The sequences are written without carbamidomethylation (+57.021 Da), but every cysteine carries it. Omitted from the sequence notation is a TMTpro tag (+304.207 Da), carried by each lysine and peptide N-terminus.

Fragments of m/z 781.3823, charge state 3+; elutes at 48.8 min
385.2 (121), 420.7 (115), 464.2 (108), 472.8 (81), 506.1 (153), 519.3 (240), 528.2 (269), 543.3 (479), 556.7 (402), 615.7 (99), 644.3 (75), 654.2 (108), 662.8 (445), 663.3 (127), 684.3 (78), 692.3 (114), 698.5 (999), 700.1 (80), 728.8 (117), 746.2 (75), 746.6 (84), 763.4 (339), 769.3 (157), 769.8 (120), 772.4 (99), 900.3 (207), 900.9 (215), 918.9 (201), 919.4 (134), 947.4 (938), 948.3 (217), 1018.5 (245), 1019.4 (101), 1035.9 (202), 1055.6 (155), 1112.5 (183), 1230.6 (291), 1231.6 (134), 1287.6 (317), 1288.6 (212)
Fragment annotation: 506.1 -> y4, 692.3 -> y6 +AD, 763.4 -> y7 +A, 947.4 -> y9 +PS, 1018.5 -> y10 +A, 1230.6 -> y12 +PD, 615.7 -> y12++, 1287.6 -> y13 +G, 644.3 -> y13++, 900.9 -> y18++, 543.3 -> b2 +TH, 769.3 -> b4 +PE, 385.2 -> b4++, 420.7 -> b5++ +A, 464.2 -> b6++ +S, 1055.6 -> b7 +Q, 528.2 -> b7++, 1112.5 -> b8 +G, 556.7 -> b8++, 662.8 -> b10++ +PD, 698.5 -> b11++ +A, 918.9 -> b16++, 746.2 -> y7-NH3, 948.3 -> y9 M+1, 1019.4 -> y10 M+1, 1231.6 -> y12 M+1, 1288.6 -> y13 M+1
Rank 1: THPEASQGPDAPSAADSPFR [99%]
Modified residues: only the fixed ones | Mass error: -0.4 ppm | Organism: Streptomyces formicae | Residues the ladder does not order: T1-H2, P3-E4, P9-D10, P12-S13, A15-D16, S17-R20

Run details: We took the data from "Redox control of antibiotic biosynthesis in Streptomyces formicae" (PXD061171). Taxon: Streptomyces formicae. Sample details: material: whole-cell biomass; medium: SFM agar; time: 5 days growth. Digestion was done with trypsin. The instrument was Orbitrap Eclipse, and the fragmentation method was CID. Expect fragment mass errors of up to 0.5 m/z.